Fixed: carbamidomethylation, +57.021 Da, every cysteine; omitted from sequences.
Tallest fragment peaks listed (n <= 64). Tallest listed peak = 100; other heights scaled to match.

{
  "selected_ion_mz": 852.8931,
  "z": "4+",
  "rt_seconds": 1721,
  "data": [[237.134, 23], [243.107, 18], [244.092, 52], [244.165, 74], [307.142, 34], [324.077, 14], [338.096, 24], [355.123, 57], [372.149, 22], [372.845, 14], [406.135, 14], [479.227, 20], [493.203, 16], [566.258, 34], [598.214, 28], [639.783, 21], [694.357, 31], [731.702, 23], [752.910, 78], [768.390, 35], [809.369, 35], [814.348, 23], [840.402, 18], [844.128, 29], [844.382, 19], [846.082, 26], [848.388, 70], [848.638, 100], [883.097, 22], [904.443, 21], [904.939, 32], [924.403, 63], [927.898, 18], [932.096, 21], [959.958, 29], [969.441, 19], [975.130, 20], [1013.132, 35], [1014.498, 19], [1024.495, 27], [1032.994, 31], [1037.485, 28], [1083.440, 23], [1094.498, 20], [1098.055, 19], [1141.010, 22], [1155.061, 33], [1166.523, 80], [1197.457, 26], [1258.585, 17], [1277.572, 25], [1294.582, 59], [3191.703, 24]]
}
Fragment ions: 848.638 -> precursor-NH3++++ iso1; 1166.523 -> y10; 848.388 -> precursor-NH3++++; 924.403 -> y8; 1294.582 -> y11; 355.123 -> b3-NH3; 244.092 -> NE internal; 809.369 -> y7; 768.390 -> y13++; 566.258 -> y5; 307.142 -> y2; 904.939 -> y16++ iso1; 1032.994 -> y18++; 694.357 -> y6; 959.958 -> y17-NH3++; 598.214 -> b5-NH3; 1037.485 -> y9; 1024.495 -> y18-NH3++; 1197.457 -> b10-H2O; 1277.572 -> y11-NH3; 731.702 -> y19+++; 372.149 -> b3; 904.443 -> y16++; 479.227 -> y4; 927.898 -> b16-H2O++; 243.107 -> b2
Interpretation: QNENEEENLDKEQTGNLKQELDDKSATCK with an M+1 precursor, probability 0.85 / anything else, probability 0.15
PTMs: only the fixed ones
Elemental formula: C136H223N41O59S
Cleavages seen: 15 of 28
Protein: ATP-dependent RNA helicase DDX24 (DDX24, Q9GZR7)
Protein's organism: Homo sapiens
Measured neutral mass: 3407.543 Da (M+1 peak)
Order taken from the database: Q1-N2, N4-D10, E12-Q13, T14-N16, L17-K18, A26-T27, C28-K29

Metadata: The sample comes from Homo sapiens. Sample conditions: clinical group: rheumatoid arthritis; material: CD4+ T cells; method: LC-MS/MS Q Exactive. Proteins were digested with trypsin. MS/MS fragmentation: HCD.